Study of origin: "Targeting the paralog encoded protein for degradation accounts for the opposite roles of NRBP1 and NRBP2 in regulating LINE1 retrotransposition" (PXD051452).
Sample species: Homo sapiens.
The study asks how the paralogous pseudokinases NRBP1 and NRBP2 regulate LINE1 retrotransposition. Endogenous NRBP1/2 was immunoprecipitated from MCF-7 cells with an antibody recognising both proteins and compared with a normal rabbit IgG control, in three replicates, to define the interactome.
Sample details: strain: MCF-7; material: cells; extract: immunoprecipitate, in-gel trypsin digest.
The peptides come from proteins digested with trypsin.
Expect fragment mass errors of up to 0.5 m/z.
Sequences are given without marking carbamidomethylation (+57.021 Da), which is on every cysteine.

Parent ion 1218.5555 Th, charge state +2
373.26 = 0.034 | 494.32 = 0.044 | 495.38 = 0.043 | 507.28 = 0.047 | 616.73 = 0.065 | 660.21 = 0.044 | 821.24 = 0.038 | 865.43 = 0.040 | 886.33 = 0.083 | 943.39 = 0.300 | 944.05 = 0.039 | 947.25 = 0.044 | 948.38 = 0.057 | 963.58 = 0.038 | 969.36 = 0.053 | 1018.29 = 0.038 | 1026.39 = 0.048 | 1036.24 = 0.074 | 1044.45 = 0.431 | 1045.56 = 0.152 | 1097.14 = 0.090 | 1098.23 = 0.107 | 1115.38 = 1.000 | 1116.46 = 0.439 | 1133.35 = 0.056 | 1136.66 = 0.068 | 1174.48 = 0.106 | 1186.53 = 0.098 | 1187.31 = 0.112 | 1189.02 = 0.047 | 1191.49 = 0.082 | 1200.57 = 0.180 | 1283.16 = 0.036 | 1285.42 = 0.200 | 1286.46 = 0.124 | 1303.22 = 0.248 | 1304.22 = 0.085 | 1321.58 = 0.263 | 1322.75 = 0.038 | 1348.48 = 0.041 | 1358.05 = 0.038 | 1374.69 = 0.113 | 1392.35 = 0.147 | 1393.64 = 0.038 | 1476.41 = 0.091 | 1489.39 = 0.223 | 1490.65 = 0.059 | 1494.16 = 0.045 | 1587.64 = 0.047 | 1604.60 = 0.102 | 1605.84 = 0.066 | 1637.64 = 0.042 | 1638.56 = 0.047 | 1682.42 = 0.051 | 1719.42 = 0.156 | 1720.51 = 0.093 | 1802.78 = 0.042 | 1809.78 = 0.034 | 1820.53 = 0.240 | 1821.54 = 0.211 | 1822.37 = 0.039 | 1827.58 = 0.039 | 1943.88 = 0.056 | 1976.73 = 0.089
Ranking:
1) VSCLGVTDDGM[+15.9949]AVATGSW[+3.9949]DSFLK [strong, 90%]
Chemical formula: C103H162N26O38S2; Intensity explained: 65%
Assigned peaks: 494.32 (y_4+) | 886.33 (y_7+) | 943.39 (y_8+) | 947.25 (b_9+) | 1026.39 (y_9-H2O+) | 1044.45 (y_9+) | 1098.23 (y_10-NH3+) | 1115.38 (y_10+) | 1116.46 (y_10+ M+1) | 1133.35 (b_11-H2O+) | 1285.42 (y_12+) | 1286.46 (y_12+ M+1) | 1321.58 (b_13+) | 1322.75 (b_13+ M+1) | 1392.35 (b_14+) | 1489.39 (y_14+) | 1587.64 (y_15-NH3+) | 1604.60 (y_15+) | 1637.64 (b_17+) | 1638.56 (b_17+ M+1) | 1719.42 (y_16+) | 1720.51 (y_16+ M+1) | 1802.78 (y_17-H2O+) | 1809.78 (b_18-H2O+) | 1820.53 (y_17+) | 1821.54 (y_17+ M+1) | 1827.58 (b_18+) | 1976.73 (y_19+)